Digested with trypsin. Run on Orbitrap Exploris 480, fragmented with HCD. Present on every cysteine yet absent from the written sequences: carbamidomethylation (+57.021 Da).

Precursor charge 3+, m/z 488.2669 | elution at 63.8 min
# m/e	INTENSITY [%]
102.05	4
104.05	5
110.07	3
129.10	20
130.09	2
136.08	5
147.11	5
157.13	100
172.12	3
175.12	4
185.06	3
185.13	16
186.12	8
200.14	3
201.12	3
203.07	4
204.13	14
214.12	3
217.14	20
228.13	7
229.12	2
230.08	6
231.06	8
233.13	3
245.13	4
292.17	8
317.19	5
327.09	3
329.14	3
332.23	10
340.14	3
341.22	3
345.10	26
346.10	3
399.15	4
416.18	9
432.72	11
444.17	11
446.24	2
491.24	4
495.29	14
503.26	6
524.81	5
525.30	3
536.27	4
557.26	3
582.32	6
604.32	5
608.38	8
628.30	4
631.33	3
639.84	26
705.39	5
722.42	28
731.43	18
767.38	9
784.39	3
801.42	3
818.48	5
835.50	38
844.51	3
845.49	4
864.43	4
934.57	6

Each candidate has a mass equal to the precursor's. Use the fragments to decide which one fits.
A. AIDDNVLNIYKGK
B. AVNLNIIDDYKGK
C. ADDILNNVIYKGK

A

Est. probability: 99%
Peaks accounted for: 129.10 is y1-18; 130.09 is y1-17; 136.08 is imm Y; 147.11 is y1; 157.13 is a2; 185.13 is b2; 186.12 is y2-18; 200.14 is LN-28 internal; 201.12 is ID-28 internal; 203.07 is DD-28 internal; 204.13 is y2; 214.12 is NV internal; 228.13 is LN internal; 229.12 is ID internal; 230.08 is DN internal; 231.06 is DD internal; 292.17 is YK internal; 329.14 is DNV internal; 332.23 is y3; 341.22 is LNI internal; 345.10 is DDN internal; 444.17 is DDNV internal; 495.29 is y4; 524.81 is y9(2+); 582.32 is y10(2+); 608.38 is y5; 628.30 is b6; 639.84 is y11(2+); 705.39 is y6-17; 722.42 is y6; 818.48 is y7-17; 835.50 is y7; 934.57 is y8
Probable co-eluting peptide: AMHPVLEELKGQIGEAAR, 4+, precursor 488.01. Ions: 175.12 is y1; 317.19 is y3; 340.14 is b3; 446.24 is y4; 503.26 is y5; 536.27 is b5; 801.42 is y8